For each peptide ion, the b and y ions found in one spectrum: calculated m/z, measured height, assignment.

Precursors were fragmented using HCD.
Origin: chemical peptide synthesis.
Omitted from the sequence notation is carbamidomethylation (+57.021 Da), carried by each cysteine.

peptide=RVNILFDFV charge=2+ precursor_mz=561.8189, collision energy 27
118.086:12% = y1, 265.155:25% = y2, 298.698:7% = b5^2+, 370.220:2% = b3, 372.232:2% = b6^2+, 380.182:3% = y3, 429.745:3% = b7^2+, 483.304:17% = b4, 527.250:2% = y4, 596.388:41% = b5,
743.456:23% = b6, 858.483:100% = b7, 1005.552:30% = b8

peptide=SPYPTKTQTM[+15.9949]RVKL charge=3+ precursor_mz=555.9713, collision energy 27
132.102:2% = y1, 185.092:16% = b2, 260.197:2% = y2, 348.155:12% = b3, 445.208:1% = b4, 446.258:1% = y7^2+, 452.232:1% = b8^2+, 496.781:1% = y8^2+, 560.829:2% = y9^2+, 611.353:5% = y10^2+,
654.324:1% = b11^2+, 659.879:100% = y11^2+, 662.402:1% = y5, 703.858:1% = b12^2+, 741.411:35% = y12^2+, 763.449:1% = y6, 767.906:3% = b13^2+, 789.937:2% = y13^2+, 891.508:1% = y7, 992.556:1% = y8

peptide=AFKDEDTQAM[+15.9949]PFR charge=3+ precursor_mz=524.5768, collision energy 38
175.119:29% = y1, 210.124:6% = y3^2+, 219.113:8% = b2, 283.641:2% = y4^2+, 319.160:1% = y5^2+, 322.187:8% = y2, 347.208:2% = b3, 353.656:2% = b6^2+, 404.180:5% = b7^2+, 419.240:100% = y3,
462.235:8% = b4, 468.209:2% = b8^2+, 503.727:1% = b9^2+, 566.276:20% = y4, 591.277:9% = b5, 637.313:27% = y5, 677.309:1% = y11^2+, 699.306:3% = b12^2+, 706.304:14% = b6, 765.371:3% = y6,
807.352:4% = b7, 866.419:1% = y7, 935.411:3% = b8, 981.446:1% = y8, 1006.448:2% = b9, 1225.515:1% = y10